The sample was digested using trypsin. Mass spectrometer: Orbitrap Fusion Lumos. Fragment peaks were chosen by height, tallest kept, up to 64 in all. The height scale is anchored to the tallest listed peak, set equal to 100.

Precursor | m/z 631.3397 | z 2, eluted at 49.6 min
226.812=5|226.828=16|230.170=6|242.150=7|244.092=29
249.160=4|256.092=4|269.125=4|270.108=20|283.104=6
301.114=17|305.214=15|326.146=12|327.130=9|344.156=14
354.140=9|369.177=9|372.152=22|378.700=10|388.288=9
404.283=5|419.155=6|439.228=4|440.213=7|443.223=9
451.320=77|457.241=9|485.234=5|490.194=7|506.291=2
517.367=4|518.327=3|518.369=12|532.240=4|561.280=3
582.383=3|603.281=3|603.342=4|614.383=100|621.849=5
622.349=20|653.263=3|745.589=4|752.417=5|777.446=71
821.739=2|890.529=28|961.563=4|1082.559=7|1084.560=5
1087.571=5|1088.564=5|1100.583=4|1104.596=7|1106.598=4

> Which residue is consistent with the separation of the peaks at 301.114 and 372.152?
Gap of 71.038 observed, consistent with residue mass 71.037 for alanine (A).

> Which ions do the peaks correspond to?
451.320	y1
614.383	y2
777.446	y3
890.529	y4
961.563	y5
244.092	b3
301.114	b4
372.152	b5
485.234	b6
283.104	b4-H2O
354.140	b5-H2O
344.156	a5
457.241	a6
242.150	int. GAL
305.214	intact tag

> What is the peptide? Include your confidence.
GADGALYYK[+304.2071], probability 99%

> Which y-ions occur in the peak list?
y1, y2, y3, y4 and y5.

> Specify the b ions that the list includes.
b3, b4, b5 and b6.